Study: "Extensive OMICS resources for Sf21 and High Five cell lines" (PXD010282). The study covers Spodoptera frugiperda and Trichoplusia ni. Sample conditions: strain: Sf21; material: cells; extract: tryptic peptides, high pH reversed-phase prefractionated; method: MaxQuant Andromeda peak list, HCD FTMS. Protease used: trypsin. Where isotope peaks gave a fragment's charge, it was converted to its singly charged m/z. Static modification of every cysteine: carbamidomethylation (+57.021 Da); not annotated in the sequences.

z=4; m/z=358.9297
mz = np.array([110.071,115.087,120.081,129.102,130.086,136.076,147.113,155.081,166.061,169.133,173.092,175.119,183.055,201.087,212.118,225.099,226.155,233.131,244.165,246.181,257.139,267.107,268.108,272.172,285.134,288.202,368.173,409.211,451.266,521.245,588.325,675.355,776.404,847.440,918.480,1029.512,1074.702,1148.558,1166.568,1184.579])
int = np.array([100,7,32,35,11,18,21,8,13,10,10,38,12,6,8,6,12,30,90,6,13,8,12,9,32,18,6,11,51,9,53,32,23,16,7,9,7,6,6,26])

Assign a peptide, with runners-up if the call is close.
{"TFHEAATSHYIR": "near certain, 99%"}

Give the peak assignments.
110.071 [imm H]; 120.081 [imm F]; 136.076 [imm Y]; 155.081 [int(AT-H2O)]; 173.092 [int(AT)]; 175.119 [y1]; 201.087 [int(EA)]; 225.099 [int(SH)]; 257.139 [int(FH-CO)]; 267.107 [int(HE)]; 285.134 [int(FH)]; 288.202 [y2]; 368.173 [b3-H2O]; 451.266 [y3]; 588.325 [y4]; 675.355 [y5]; 776.404 [y6]; 847.440 [y7]; 918.480 [y8]; 1029.512 [y9-H2O]; 1166.568 [y10-H2O]; 1184.579 [y10]